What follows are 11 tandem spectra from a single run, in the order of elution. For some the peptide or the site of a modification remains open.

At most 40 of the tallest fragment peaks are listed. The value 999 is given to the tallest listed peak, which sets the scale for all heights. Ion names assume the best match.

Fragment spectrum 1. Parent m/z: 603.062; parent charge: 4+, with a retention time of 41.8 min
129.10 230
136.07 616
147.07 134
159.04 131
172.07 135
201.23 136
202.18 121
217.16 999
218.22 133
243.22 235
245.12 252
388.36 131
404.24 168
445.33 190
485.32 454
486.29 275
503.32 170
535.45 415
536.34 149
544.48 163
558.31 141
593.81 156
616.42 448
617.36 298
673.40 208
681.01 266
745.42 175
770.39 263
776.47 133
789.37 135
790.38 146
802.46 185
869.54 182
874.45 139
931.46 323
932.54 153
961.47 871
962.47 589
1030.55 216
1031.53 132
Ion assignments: {"129.10": "y1-H2O or b2^2+", "136.07": "immonium Y", "147.07": "y1", "243.22": "y2-NH3", "388.36": "y3", "445.33": "y4", "535.45": "b10-H2O^2+ or y14-H2O^3+", "544.48": "b10^2+", "558.31": "y5", "673.40": "y6", "681.01": "b12-H2O^2+", "770.39": "b7-NH3", "802.46": "y7", "931.46": "y8", "932.54": "y8 iso1", "1030.55": "y9", "1031.53": "y9 iso1"}
Best candidate: QQGRYPGVSNYQVEEDIGKLK isolated at M+1 0.90
Modifications: none
Share of listed intensity explained: 38%
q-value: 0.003
Order not shown by the fragments: Q1-N10, Y11-Q12, K19-L20

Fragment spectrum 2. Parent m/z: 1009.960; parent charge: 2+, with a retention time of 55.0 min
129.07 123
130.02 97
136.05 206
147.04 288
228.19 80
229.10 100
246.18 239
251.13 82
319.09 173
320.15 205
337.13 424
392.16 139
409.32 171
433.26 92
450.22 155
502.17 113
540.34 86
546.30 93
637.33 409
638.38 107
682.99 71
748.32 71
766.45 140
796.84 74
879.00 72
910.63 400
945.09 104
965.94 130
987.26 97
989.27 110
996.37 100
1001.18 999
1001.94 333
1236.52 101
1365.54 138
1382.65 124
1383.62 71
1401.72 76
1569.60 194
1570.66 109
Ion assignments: {"129.07": "y1-H2O", "136.05": "immonium Y", "147.04": "y1", "228.19": "y2-H2O", "229.10": "y2-NH3", "246.18": "y2", "319.09": "b3-H2O", "320.15": "b3-NH3", "337.13": "b3", "392.16": "y3-NH3", "409.32": "y3", "433.26": "b4-NH3", "450.22": "b4", "748.32": "b7-NH3", "796.84": "b15-H2O^2+", "910.63": "y16^2+", "1001.18": "precursor-H2O^2+", "1236.52": "y11-H2O", "1569.60": "y14", "1570.66": "y14 iso1"}
Best candidate: QAHLCVLASNCDE[-18.0106]PM[+15.9949]YVK 0.20 / QAHLCVLASNCD[-18.0106]EPM[+15.9949]YVK 0.10 / QAHLCVLAS[-18.0106]NCDEPM[+15.9949]YVK 0.05
The doubt is over which residue is modified.

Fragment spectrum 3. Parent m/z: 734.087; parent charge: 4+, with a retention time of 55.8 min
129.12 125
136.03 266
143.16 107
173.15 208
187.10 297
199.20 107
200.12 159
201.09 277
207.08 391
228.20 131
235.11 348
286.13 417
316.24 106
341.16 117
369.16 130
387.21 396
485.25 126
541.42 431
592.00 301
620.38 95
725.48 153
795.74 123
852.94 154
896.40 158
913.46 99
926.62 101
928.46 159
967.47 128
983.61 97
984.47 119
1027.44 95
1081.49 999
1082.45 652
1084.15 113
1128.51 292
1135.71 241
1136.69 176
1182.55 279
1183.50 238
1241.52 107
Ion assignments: {"129.12": "y1-H2O", "136.03": "immonium Y", "187.10": "y2-NH3", "207.08": "a2", "235.11": "b2", "316.24": "b3-H2O", "541.42": "b10^2+", "795.74": "y13^2+", "852.94": "y14^2+", "926.62": "y15^2+", "967.47": "b9", "983.61": "y16^2+", "1081.49": "b10", "1082.45": "b10 iso1", "1084.15": "y18^2+", "1135.71": "y19^2+"}
Best candidate: AYVESICSNNFDSFLHETHENKYGK isolated at M+1 0.90

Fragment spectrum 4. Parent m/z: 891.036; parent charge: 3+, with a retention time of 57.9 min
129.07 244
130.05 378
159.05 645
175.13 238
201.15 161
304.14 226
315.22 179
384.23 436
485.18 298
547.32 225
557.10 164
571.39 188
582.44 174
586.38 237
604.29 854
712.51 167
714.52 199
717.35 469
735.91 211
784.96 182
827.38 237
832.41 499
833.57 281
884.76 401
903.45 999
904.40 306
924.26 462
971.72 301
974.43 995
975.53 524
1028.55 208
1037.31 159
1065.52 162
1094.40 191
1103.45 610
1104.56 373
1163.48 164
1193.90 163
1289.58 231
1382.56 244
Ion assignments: nothing assigned
Best candidate: no peptide assigned

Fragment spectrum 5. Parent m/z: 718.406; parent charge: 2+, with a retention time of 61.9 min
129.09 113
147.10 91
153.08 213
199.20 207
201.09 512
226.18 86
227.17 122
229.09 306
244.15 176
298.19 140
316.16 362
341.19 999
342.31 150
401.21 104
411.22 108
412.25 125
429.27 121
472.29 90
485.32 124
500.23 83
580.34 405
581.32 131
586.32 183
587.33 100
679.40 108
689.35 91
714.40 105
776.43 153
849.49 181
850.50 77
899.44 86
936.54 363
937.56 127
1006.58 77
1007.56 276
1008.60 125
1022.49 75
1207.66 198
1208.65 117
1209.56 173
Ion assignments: {"129.09": "y1-H2O", "147.10": "y1", "201.09": "a2", "226.18": "y2-H2O", "227.17": "y2-NH3", "229.09": "b2", "244.15": "y2", "298.19": "b3-H2O", "316.16": "b3", "341.19": "y3", "401.21": "a4", "411.22": "b4-H2O", "412.25": "y4", "429.27": "b4", "472.29": "a5", "500.23": "b5", "580.34": "y6", "581.32": "y6 iso1", "679.40": "y7", "849.49": "y9", "850.50": "y9 iso1", "936.54": "y10", "937.56": "y10 iso1", "1006.58": "b11-H2O", "1007.56": "y11", "1008.60": "y11 iso1", "1207.66": "y13", "1208.65": "y13 iso1"}
Best candidate: PMSLASGLVPAAPPK 0.99
Modifications: none
Share of listed intensity explained: 78%
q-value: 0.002
Order not shown by the fragments: P1-M2, G7-L8, P10-A11

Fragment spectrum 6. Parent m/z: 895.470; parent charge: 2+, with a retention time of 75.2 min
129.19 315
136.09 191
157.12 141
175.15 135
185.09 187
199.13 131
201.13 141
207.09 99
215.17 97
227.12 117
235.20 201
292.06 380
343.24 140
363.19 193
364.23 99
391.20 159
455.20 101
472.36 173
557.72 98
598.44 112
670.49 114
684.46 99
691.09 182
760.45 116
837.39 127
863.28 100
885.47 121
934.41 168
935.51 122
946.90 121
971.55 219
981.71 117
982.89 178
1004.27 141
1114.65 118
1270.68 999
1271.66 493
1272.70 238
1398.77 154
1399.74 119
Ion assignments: {"157.12": "y1-H2O", "175.15": "y1", "207.09": "a2", "235.20": "b2", "292.06": "b3", "343.24": "y3", "363.19": "a4", "391.20": "b4", "455.20": "y4-NH3", "472.36": "y4", "598.44": "b6-H2O", "684.46": "y6", "691.09": "y13-H2O^2+", "971.55": "y9", "1270.68": "y12", "1271.66": "y12 iso1", "1398.77": "y13", "1399.74": "y13 iso1"}
Best candidate: SFGVQPCVSTVLVEPAR isolated at M+1 0.90

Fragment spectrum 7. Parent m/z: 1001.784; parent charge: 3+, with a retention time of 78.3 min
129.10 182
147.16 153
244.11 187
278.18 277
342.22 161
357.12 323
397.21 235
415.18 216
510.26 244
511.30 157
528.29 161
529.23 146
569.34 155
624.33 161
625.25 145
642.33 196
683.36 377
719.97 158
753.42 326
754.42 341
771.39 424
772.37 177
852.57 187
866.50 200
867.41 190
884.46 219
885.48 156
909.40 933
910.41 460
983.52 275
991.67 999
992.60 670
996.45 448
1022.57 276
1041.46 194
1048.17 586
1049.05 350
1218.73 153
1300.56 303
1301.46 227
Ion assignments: nothing assigned
Best candidate: no peptide assigned

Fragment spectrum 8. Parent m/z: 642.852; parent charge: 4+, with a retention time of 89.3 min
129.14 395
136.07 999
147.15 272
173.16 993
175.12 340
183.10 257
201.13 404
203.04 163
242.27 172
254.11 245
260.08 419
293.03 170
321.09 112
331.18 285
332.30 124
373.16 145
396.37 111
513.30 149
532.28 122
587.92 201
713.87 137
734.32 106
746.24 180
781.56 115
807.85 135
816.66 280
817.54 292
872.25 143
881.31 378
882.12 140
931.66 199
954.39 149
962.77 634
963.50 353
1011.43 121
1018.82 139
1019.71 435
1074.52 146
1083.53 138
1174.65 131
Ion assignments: {"129.14": "y1-H2O", "136.07": "immonium Y", "147.15": "y1", "173.16": "a2", "183.10": "b2-H2O", "201.13": "b2", "242.27": "y2-H2O", "254.11": "b3-H2O", "260.08": "y2", "373.16": "y3", "513.30": "b5-H2O", "587.92": "y15^3+ or y10^2+", "816.66": "y14^2+", "872.25": "y15-H2O^2+", "881.31": "y15^2+", "931.66": "y8", "962.77": "y16^2+", "1011.43": "a9", "1083.53": "y18^2+", "1174.65": "y10"}
Best candidate: VTAMQLYECQLIDKTTLDKLLK isolated at M+1 0.90

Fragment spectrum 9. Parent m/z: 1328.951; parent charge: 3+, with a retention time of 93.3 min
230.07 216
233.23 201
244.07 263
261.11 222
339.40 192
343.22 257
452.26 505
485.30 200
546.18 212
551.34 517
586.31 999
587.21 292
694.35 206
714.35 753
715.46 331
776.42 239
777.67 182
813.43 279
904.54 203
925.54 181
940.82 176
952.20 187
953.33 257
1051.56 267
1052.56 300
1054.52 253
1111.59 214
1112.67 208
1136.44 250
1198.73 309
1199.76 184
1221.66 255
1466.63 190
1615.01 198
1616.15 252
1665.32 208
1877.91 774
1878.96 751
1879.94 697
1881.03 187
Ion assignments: {"230.07": "b2", "343.22": "b3", "586.31": "b5", "587.21": "b5 iso1", "694.35": "y8", "1136.44": "y14", "1466.63": "y30^2+", "1877.91": "y38^2+"}
Best candidate: NDINEAVALLTN[Deamidated]ERPGLDYGGYEPMDSGGGPSPGPGGGPR 0.30 / NDIN[Deamidated]EAVALLTNERPGLDYGGYEPMDSGGGPSPGPGGGPR 0.10 / NDINEAVALLTNERPGLDYGGYEPMDSGGGPSPGPGGGPR isolated at M+1 0.10

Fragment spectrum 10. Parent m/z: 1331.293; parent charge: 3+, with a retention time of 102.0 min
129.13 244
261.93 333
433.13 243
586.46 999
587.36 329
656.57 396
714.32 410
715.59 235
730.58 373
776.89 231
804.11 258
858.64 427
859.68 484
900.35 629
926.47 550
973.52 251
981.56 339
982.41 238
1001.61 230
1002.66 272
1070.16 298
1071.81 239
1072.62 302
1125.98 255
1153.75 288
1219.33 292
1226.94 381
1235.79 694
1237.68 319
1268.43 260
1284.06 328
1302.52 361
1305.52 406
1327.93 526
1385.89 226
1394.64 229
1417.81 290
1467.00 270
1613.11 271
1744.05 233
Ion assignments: {"129.13": "a1", "261.93": "y2", "656.57": "b11^2+", "730.58": "y6", "858.64": "b14^2+", "900.35": "y8", "926.47": "b7", "981.56": "b16^2+", "1001.61": "y9", "1072.62": "y10", "1125.98": "b29^3+", "1153.75": "b19^2+", "1235.79": "y11", "1305.52": "b22^2+"}
Best candidate: RFHNQQDAENAFQEFVESQSTDFYATGINQLISR isolated at M+1 0.85
Modifications: none
Share of listed intensity explained: 39%
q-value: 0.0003
Order not shown by the fragments: R1-D7, A8-A11, F12-E14, F15-V16, E17-Q19, S20-D22, G27-I28, Q30-I32, S33-R34

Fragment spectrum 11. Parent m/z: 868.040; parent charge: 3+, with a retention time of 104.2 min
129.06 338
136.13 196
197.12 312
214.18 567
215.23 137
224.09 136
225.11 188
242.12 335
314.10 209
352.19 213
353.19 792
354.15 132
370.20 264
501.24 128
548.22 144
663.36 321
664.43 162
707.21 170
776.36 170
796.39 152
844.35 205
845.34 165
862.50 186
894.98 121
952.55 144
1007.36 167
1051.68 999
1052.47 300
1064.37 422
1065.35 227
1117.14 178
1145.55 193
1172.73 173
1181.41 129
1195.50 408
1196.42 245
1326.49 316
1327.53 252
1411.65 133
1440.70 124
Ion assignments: nothing assigned
Best candidate: no confident match

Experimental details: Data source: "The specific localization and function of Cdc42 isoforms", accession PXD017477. Sample: Homo sapiens. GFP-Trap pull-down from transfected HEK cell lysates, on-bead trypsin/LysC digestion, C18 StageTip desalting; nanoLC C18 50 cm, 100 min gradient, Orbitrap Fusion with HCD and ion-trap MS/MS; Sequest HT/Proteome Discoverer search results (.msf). The sample: strain: HEK; material: cell lysate; extract: GFP-Trap immunoprecipitation, on-bead trypsin/LysC digest; time: 2 days after transfection. Protease: trypsin. Instrument: Orbitrap Fusion; fragmentation: HCD. Fragment m/z values are accurate only to about 0.5.